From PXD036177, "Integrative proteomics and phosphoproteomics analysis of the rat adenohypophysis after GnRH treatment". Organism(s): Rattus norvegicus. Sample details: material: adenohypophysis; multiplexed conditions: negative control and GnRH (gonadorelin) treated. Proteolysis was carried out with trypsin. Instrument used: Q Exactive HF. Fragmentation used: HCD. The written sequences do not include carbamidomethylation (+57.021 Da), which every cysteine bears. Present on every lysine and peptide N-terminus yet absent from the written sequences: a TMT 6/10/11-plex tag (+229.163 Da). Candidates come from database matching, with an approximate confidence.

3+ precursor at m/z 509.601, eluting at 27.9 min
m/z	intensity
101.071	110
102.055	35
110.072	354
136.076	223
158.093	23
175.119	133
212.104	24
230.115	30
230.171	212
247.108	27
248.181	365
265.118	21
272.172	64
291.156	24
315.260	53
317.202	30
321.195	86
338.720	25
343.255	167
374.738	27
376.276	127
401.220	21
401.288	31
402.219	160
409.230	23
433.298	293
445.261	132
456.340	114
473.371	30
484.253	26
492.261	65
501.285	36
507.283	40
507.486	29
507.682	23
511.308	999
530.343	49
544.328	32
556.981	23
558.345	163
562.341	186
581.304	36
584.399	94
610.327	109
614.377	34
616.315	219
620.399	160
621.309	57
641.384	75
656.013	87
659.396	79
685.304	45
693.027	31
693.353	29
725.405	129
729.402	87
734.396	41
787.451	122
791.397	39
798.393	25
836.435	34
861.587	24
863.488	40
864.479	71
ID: SPSDILEM(+15.99)HPR [0.99]
Mods: oxidation on M8
Formula: C62[13C]4H108N17[15N]O21S
Theoretical neutral mass: 1525.7762 Da
Matched intensity: 22%
Backbone bonds with an ion: 8 of 10
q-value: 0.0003
Protein: Selenoprotein I (Selenoi, B4F7D7)
Residues: 380-390
Taxon: Rattus norvegicus
Marked peaks:
102.06	immonium E
110.07	immonium H
158.09	y1-NH3
175.12	y1
230.17	tag ion
272.17	y2
317.20	b1
409.23	y3
501.29	b3
616.32	b4
621.31	y5-CH4SO
685.30	y5
729.40	b5
734.40	y6-CH4SO
798.39	y6